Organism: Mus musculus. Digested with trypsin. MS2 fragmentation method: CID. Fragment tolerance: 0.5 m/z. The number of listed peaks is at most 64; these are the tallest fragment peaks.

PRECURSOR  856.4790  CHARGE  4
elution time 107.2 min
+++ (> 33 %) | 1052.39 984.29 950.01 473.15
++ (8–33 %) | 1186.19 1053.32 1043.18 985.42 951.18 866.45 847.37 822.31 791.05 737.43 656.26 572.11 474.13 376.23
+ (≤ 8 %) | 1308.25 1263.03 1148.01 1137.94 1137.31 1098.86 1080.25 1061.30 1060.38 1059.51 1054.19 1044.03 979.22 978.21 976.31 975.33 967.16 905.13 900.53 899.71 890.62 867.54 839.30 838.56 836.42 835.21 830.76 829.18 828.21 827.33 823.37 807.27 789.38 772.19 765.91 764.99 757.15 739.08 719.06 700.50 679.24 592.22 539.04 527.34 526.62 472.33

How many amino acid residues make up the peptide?
The peptide has 26 residues.

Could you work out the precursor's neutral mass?
3421.887 Da, i.e. (m/z − 1.00728) × 4.

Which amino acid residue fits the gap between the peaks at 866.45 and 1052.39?
The spacing comes out at 185.94. That corresponds to tryptophan (W), residue mass 186.08.

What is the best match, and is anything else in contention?
(tmt)-ILSIPIWPPNLGISQNC(cam)VYEAQQVPK(tmt)
Match probability: 99%
Alternatives: -

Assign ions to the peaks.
[(376.23, "y1"), (473.15, "y2"), (474.13, "y2 iso1"), (572.11, "y3"), (656.26, "b4"), (700.50, "y4"), (737.43, "b11 2+"), (822.31, "b13 2+"), (828.21, "y5"), (829.18, "y5 iso1"), (866.45, "b6"), (867.54, "b6 iso1"), (975.33, "y15 2+"), (1052.39, "b7"), (1053.32, "b7 iso1"), (1186.19, "y19 2+")]

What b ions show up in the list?
b4, b6, b7, b11 and b13.

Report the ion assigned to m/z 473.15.
The peak at m/z 473.15 is the ion y2, which here means the last 2 residues (PK), charge 1+.